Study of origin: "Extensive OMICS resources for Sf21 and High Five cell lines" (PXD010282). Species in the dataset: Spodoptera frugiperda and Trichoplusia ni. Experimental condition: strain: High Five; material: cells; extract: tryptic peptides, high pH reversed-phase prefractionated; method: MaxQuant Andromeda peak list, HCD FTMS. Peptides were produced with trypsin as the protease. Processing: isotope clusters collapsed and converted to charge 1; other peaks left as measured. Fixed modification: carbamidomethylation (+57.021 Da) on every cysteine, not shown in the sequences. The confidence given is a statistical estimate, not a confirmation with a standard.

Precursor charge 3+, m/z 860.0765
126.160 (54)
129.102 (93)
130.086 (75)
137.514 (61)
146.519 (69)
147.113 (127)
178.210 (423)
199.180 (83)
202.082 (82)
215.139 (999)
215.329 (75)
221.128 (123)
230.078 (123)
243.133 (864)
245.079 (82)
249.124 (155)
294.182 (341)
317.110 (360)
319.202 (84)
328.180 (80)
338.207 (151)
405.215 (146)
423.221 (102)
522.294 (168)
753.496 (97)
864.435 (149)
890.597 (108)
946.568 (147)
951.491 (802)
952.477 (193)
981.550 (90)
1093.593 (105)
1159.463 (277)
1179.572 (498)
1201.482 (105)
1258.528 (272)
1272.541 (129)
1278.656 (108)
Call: ELIATSEHSTESNDISNDIVEFK (90%)
Theoretical neutral mass: 2577.2082 Da; Species: Trichoplusia ni
Fragment matches:
215.139,a2
243.133,b2
951.491,y8
1179.572,y10
317.110,int. SND
294.182,y2
522.294,y4
338.207,b3-H2O
864.435,y7
405.215,y3-H2O
147.113,y1
230.078,int. ND
423.221,y3
129.102,y1-H2O
202.082,int. SN
130.086,y1-NH3